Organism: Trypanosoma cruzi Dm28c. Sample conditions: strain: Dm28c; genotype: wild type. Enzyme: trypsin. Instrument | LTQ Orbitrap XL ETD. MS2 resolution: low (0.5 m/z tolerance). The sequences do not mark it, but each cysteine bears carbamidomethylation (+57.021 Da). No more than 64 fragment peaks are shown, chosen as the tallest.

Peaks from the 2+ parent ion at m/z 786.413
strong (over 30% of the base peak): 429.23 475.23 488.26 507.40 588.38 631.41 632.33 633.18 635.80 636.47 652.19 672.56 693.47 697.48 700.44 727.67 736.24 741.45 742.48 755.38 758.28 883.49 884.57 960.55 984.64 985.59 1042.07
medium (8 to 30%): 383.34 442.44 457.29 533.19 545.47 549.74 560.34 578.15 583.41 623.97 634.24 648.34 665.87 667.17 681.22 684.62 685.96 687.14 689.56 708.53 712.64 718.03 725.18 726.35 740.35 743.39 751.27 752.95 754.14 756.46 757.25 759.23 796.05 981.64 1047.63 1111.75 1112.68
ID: (pyro)-QVTYITSVNSIAHR, confident, 99%
PTMs: cyclisation to pyroglutamate on the N-terminus
Explained intensity: 25%
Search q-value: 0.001
Neutral mass: 1570.811 Da
Residues the ladder does not order: Q1-Y4, S7-V8, S10-I11, A12-R14
Matched peaks:
  383.34 y3
  583.41 y5
  697.48 y6
  883.49 y8
  442.44 y8^2
  984.64 y9
  475.23 b4
  588.38 b5
  689.56 b6
  457.29 b4-18
  560.34 a5
  884.57 y8 iso1
  985.59 y9 iso1